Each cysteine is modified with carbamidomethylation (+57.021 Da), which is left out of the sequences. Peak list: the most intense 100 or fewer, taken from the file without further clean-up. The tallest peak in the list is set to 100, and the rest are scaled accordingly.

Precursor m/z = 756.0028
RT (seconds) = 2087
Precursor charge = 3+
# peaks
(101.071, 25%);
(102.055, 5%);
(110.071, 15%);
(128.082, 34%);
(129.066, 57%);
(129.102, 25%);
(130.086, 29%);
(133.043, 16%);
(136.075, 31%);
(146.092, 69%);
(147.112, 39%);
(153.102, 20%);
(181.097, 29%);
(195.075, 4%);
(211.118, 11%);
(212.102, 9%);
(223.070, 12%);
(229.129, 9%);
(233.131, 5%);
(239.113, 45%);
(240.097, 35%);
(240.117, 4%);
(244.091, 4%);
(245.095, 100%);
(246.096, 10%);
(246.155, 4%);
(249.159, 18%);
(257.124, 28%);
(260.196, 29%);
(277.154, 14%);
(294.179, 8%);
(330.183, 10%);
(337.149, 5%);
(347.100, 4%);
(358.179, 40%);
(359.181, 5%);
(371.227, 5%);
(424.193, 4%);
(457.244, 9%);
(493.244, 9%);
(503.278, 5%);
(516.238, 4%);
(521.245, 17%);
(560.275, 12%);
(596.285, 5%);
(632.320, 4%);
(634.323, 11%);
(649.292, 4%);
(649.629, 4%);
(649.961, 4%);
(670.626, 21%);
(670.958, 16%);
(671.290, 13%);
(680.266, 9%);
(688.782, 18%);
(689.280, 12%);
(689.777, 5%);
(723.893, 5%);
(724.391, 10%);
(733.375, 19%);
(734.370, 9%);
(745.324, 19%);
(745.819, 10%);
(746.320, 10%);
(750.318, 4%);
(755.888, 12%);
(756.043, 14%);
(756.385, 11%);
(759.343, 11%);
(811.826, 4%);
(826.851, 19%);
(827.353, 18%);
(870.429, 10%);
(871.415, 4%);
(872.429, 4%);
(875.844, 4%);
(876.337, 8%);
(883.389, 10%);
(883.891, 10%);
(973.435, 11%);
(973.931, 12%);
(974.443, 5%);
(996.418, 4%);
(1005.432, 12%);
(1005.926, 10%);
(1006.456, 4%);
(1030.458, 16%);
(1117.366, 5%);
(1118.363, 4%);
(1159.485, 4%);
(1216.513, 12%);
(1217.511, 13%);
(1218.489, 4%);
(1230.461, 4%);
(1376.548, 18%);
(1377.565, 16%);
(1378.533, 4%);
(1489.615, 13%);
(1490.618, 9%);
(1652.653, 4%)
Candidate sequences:
#1 QQPM[+15.9949]IYICGECHTENEIK, probability 0.99
Molecular formula: C94H148N26O33S3 | From protein: DNA-directed RNA polymerases I, II, and III subunit RPABC4 (POLR2K, P53803) | Taxon: Homo sapiens | Residues the ladder does not order: P3-M4, N15-E16
Ions assigned:
a1 101.071
immonium E 102.055
immonium H 110.071
y1-H2O 129.102
y1-NH3 130.086
immonium C(cam) 133.043
immonium Y 136.075
y1 147.112
a2 229.129
b2-H2O 239.113
b2-NH3 240.097
b2-H2O iso1 240.117
int EN 244.091
int PM[+15.9949] 245.095
int PM[+15.9949] iso1 246.096
int IY-CO 249.159
b2 257.124
y2 260.196
int IY 277.154
b3-NH3 337.149
int CGE 347.100
y6-H2O²⁺ 358.179
y3-H2O 371.227
y4 503.278
b5-H2O 596.285
y5 632.320
int PM[+15.9949]IYI 634.323
y16³⁺ 670.626
y16³⁺ iso1 670.958
y16³⁺ iso2 671.290
y11-NH3²⁺ 680.266
y11²⁺ 688.782
y11²⁺ iso1 689.280
y11²⁺ iso2 689.777
y6 733.375
y12²⁺ 745.324
y12²⁺ iso1 745.819
y12²⁺ iso2 746.320
precursor-NH3³⁺ 750.318
b6-H2O 759.343
y13²⁺ 826.851
y13²⁺ iso1 827.353
y7 870.429
b7-H2O 872.429
y14²⁺ 883.389
y14²⁺ iso1 883.891
y16-CH4SO²⁺ 973.435
y16-CH4SO²⁺ iso1 973.931
y16-H2O²⁺ 996.418
y16²⁺ 1005.432
y16²⁺ iso1 1005.926
y8 1030.458
y9 1159.485
y10 1216.513
y10 iso1 1217.511
y11 1376.548
b11-H2O 1378.533
y12 1489.615
y12 iso1 1490.618

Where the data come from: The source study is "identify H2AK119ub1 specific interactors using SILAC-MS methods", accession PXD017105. Species: Homo sapiens. Digestion protease: trypsin. Spectra from Q Exactive, fragmentation method HCD.